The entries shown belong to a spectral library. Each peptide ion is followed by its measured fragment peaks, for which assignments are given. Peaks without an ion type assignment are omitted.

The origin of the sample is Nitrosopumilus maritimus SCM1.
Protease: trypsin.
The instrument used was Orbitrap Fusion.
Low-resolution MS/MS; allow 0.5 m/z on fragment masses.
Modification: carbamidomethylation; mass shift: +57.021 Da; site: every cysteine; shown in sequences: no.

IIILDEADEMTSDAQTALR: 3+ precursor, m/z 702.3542
175.14 = 26 (y1)
199.16 = 78 (a2)
227.18 = 78 (b2)
288.15 = 17 (y2)
340.25 = 32 (b3)
359.24 = 16 (y3)
431.29 = 14 (y8++)
460.35 = 37 (y4)
588.43 = 37 (y5)
659.42 = 51 (y6)
660.37 = 23 (y6 13C)
768.50 = 21 (b7)
774.47 = 60 (y7)
775.37 = 13 (y7 13C)
861.46 = 88 (y8)
862.53 = 50 (y8 13C)
883.50 = 22 (b8 or y16++)
962.59 = 100 (y9)
963.51 = 38 (y9 13C)
1012.57 = 35 (b9)
1013.52 = 17 (b9 13C)
1337.60 = 10 (y12)
Conf.: 99%

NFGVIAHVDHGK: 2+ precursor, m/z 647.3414
120.03 = 33 (Imm-F)
129.13 = 84 (y1-H2O)
147.12 = 42 (y1)
187.10 = 52 (y2-NH3)
234.13 = 69 (a2)
244.17 = 30 (b2-H2O)
262.10 = 71 (b2)
302.18 = 24 (b3-NH3)
319.11 = 54 (b3)
341.23 = 41 (y3)
418.23 = 42 (b4)
456.18 = 40 (y4)
638.34 = 35 (precursor-H2O++)
692.36 = 28 (y6)
763.42 = 73 (y7)
764.43 = 29 (y7 13C)
876.52 = 100 (y8)
877.45 = 54 (y8 13C)
1032.64 = 52 (y10)
1033.54 = 39 (y10 13C)
Conf.: 99%

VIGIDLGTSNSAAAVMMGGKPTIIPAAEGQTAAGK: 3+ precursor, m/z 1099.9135
185.16 = 44 (a2)
213.18 = 38 (b2)
270.24 = 72 (b3)
355.29 = 43 (a4)
383.33 = 13 (b4)
498.36 = 60 (b5)
611.43 = 14 (b6)
632.44 = 19 (y7)
965.02 = 24 (y20++)
1000.55 = 100 (y11)
1050.07 = 18 (y22++)
1085.61 = 12 (y23++)
1094.19 = 26 (precursor-H2O+++)
1113.73 = 26 (y12)
1121.19 = 15 (y24++)
1164.65 = 23 (y25++)
1221.64 = 25 (y26++)
1265.14 = 36 (y27++)
1315.79 = 26 (y28++)
1335.22 = 12 (y29-H2O++)
1341.72 = 17 (a15)
1344.23 = 89 (y29++)
1400.78 = 25 (y30++)
1424.84 = 78 (y15)
1425.77 = 41 (y15 13C)
1458.29 = 63 (y31++)
1543.77 = 32 (y33++)
1929.02 = 12 (y20)
Conf.: 99%

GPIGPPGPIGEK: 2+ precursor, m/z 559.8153
127.08 = 30 (a2)
129.11 = 8 (y1-H2O)
147.09 = 7 (y1)
155.10 = 64 (b2)
240.20 = 13 (a3)
250.17 = 13 (b3-H2O)
258.18 = 3 (y2-H2O)
268.17 = 10 (b3)
276.23 = 7 (y2)
297.22 = 8 (a4)
325.24 = 22 (b4)
333.17 = 7 (y3)
394.25 = 4 (a5)
397.74 = 18 (y8++)
422.30 = 4 (b5)
519.32 = 6 (b6)
543.41 = 9 (y5)
544.43 = 3 (y5 13C)
600.37 = 9 (y6)
601.42 = 2 (y6 13C)
697.44 = 25 (y7)
698.38 = 9 (y7 13C)
776.48 = 4 (y8-H2O)
786.52 = 3 (b9)
794.51 = 65 (y8)
851.52 = 100 (y9)
964.64 = 19 (y10)
965.58 = 8 (y10 13C)
972.51 = 3 (b11)
Conf.: 99%